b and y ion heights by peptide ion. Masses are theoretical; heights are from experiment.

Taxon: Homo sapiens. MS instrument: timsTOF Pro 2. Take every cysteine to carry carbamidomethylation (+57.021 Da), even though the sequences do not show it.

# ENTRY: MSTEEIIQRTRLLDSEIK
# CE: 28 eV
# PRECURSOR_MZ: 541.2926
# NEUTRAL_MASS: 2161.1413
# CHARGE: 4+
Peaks
• 260.197 — 94 [y2]
• 476.271 — 93 [y4]
• 487.287 — 95 [y8 2+]
• 615.862 — 100 [y10 2+]
• 704.383 — 97 [y6]
• 792.975 — 61 [y13 2+]
• 843.946 — 64 [b14 2+]
• 857.497 — 94 [y14 2+]
• 887.462 — 100 [b15 2+]
• 922.018 — 75 [y15 2+]
• 951.983 — 57 [b16 2+]

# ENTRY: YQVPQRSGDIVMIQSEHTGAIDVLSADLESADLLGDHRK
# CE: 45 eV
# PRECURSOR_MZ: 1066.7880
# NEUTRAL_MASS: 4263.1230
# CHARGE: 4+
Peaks
• 440.273 — 29 [y3]
• 612.321 — 38 [y5]
• 622.325 — 97 [b11 2+]
• 725.405 — 47 [y6]
• 1024.553 — 20 [y9]
• 1148.593 — 74 [y22 2+]
• 1240.628 — 100 [y11]
• 1445.731 — 92 [y27 2+]

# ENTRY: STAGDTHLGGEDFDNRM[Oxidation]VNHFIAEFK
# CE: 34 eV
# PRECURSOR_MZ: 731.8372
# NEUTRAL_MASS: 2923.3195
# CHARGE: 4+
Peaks
• 294.181 — 76 [y2]
• 317.146 — 17 [b4]
• 423.224 — 100 [y3]
• 494.261 — 48 [y4]
• 503.261 — 94 [y8 2+]
• 513.728 — 88 [b11 2+]
• 533.220 — 42 [b6]
• 607.345 — 69 [y5]
• 670.279 — 43 [b7]
• 754.413 — 41 [y6]
• 761.385 — 30 [y12 2+]
• 783.363 — 52 [b8]
• 891.472 — 45 [y7]
• 892.433 — 61 [y14 2+]
• 949.946 — 76 [y15 2+]
• 960.413 — 46 [b18 2+]
• 1005.515 — 51 [y8]
• 1014.468 — 68 [y16 2+]
• 1017.435 — 49 [b19 2+]
• 1026.449 — 39 [b11]
• 1042.978 — 78 [y17 2+]
• 1071.489 — 60 [y18 2+]
• 1085.964 — 63 [b20 2+]
• 1128.031 — 36 [y19 2+]
• 1141.476 — 29 [b12]
• 1247.084 — 6 [y21 2+]
• 1403.571 — 13 [b14]

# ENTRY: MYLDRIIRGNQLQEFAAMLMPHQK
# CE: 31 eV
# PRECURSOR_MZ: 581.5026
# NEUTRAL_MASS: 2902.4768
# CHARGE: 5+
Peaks
• 412.230 — 65 [y3]
• 478.246 — 69 [y8 2+]
• 509.283 — 57 [y4]
• 513.765 — 100 [y9 2+]
• 531.300 — 60 [b8 2+]
• 616.832 — 14 [b10 2+]
• 640.324 — 71 [y5]
• 680.861 — 60 [b11 2+]
• 737.403 — 46 [b12 2+]
• 753.408 — 46 [y6]
• 772.392 — 33 [y13 2+]
• 801.433 — 88 [b13 2+]
• 865.954 — 93 [b14 2+]
• 884.448 — 46 [y7]
• 955.485 — 13 [y8]
• 975.007 — 36 [b16 2+]
• 1010.525 — 59 [b17 2+]
• 1026.522 — 5 [y9]
• 1076.046 — 39 [b18 2+]
• 1113.088 — 5 [y19 2+]

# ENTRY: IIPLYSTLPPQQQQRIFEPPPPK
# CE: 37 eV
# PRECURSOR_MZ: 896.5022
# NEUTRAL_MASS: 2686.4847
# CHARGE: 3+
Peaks
• 437.312 — 45 [b4]
• 535.324 — 41 [y5]
• 600.376 — 20 [b5]
• 788.455 — 17 [b7]
• 845.457 — 30 [y14 2+]
• 893.984 — 100 [y15 2+]
• 901.539 — 21 [b8]
• 950.526 — 28 [y16 2+]
• 1001.049 — 20 [y17 2+]
• 1044.565 — 44 [y18 2+]
• 1126.097 — 31 [y19 2+]
• 1174.144 — 22 [b20 2+]
• 1182.639 — 46 [y20 2+]
• 1231.166 — 42 [y21 2+]